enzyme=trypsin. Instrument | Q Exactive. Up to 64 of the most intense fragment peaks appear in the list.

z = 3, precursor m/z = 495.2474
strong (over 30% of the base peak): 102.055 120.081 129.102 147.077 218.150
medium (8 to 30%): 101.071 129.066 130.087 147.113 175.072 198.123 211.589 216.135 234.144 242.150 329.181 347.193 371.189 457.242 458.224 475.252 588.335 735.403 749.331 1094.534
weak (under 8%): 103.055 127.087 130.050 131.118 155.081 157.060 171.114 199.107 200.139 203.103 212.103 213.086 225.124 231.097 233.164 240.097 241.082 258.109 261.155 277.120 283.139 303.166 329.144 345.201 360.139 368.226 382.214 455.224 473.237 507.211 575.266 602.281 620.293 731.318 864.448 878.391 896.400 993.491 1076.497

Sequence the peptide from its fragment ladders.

Neutral mass 1482.720 Da (precursor m/z 495.2474, 3+).

y ions: C-terminus first, starting mass water plus a proton (19.018):
y1 147.113: +128.095 = K
y2 218.150: +71.037 = A
y3 347.193: +129.043 = E
y4 475.252: +128.059 = Q
y5 588.335: +113.083 = L/I
y6 735.403: +147.068 = F
y7 864.448: +129.045 = E
y8 993.491: +129.043 = E
y9 1094.534: +101.043 = T
Last y ion to MH+: 389.19 = a gap (residues unknown)

From a start of one proton (1.007), the b ions read from the N-terminal end:
b2 175.072: +174.065 = a gap, perhaps A + C, or S + S
b? 620.293: +445.221 = a gap (residues unknown)
b? 749.331: +129.038 = E
b? 896.400: +147.069 = F

Between the cleavages of b 175.072 and y 1094.534, by the precursor mass: 215.13 = a gap, perhaps K + S

These singly charged ions give only part of the sequence: <gap 174.065><gap 215.13>TEEFLQEAK. Each L may be isoleucine.

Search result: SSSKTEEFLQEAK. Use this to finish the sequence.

174.065: SS, 174.064 by calculation
215.13: SK, 215.127 by calculation
Whole peptide: calculated 1482.720 Da, measured 1482.720.

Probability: 99%
Annotation:
- 101.07: Imm-Q
- 102.06: Imm-E
- 120.08: Imm-F
- 129.10: y1-H2O
- 130.09: y1-NH3
- 147.08: a2
- 147.11: y1
- 157.06: b2-H2O
- 175.07: b2
- 198.12: int. SK-H2O
- 200.14: y2-H2O
- 203.10: int. TE-CO
- 213.09: int. TE-H2O
- 216.14: int. SK
- 218.15: y2
- 231.10: int. TE
- 240.10: int. QE-H2O
- 242.15: int. LQ
- 258.11: int. QE
- 277.12: int. EF
- 303.17: int. SSK
- 329.14: int. QEA
- 329.18: y3-H2O
- 347.19: y3
- 360.14: int. TEE
- 457.24: y4-H2O
- 458.22: y4-NH3
- 473.24: b5-H2O
- 475.25: y4
- 507.21: int. TEEF
- 588.34: y5
- 602.28: b6-H2O
- 620.29: b6
- 731.32: b7-H2O
- 735.40: y6
- 749.33: b7
- 864.45: y7
- 878.39: b8-H2O
- 896.40: b8
- 993.49: y8
- 1094.53: y9